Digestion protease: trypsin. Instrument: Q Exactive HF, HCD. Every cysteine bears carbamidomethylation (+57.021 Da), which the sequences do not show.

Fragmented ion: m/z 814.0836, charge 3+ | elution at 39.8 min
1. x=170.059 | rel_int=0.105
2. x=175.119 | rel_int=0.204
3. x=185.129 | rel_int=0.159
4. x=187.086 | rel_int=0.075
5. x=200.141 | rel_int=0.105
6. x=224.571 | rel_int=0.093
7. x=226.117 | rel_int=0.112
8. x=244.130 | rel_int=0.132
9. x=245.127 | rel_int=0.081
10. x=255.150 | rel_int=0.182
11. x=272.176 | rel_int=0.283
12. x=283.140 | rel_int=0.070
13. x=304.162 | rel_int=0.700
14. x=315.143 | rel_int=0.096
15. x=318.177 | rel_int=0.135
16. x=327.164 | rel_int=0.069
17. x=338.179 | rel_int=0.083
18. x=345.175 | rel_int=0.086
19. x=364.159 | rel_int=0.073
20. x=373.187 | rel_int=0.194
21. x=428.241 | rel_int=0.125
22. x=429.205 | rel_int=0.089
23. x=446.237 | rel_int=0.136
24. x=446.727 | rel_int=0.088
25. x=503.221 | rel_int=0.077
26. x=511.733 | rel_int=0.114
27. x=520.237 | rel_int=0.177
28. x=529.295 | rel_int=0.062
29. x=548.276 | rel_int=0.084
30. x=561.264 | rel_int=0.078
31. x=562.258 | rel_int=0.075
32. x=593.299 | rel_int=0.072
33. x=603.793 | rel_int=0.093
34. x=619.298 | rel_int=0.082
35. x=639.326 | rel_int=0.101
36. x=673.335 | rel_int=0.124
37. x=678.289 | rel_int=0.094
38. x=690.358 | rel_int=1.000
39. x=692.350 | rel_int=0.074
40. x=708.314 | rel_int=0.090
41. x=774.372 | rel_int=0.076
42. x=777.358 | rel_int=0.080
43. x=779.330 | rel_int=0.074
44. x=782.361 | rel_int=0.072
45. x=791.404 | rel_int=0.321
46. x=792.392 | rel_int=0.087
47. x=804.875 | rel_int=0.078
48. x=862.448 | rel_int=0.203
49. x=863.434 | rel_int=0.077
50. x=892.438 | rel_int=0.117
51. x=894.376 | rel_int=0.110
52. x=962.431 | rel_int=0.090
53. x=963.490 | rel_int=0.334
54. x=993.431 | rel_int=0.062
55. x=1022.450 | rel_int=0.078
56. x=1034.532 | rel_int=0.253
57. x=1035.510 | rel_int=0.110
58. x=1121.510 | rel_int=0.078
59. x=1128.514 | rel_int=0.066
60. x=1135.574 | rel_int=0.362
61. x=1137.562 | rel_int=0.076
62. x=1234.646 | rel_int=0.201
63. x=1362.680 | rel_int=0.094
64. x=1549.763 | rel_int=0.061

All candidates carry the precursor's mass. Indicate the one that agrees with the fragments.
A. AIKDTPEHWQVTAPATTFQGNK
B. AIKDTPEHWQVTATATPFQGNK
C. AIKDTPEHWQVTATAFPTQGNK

B, AIKDTPEHWQVTATATPFQGNK.

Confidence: 0.99
Labelled peaks:
318.177: y3
446.237: y4
593.299: y5
690.358: y6
791.404: y7
862.448: y8
963.490: y9
1034.532: y10
1135.574: y11
1234.646: y12
1362.680: y13
185.129: b2
529.295: b5
892.438: b8
446.727: b8²⁺
603.793: b10²⁺
244.130: y2-NH3
429.205: y4-NH3
673.335: y6-NH3
774.372: y7-NH3
245.127: internal PF
315.143: internal WQ
327.164: internal KDT-H2O
345.175: internal KDT
364.159: internal PEH
373.187: internal PFQ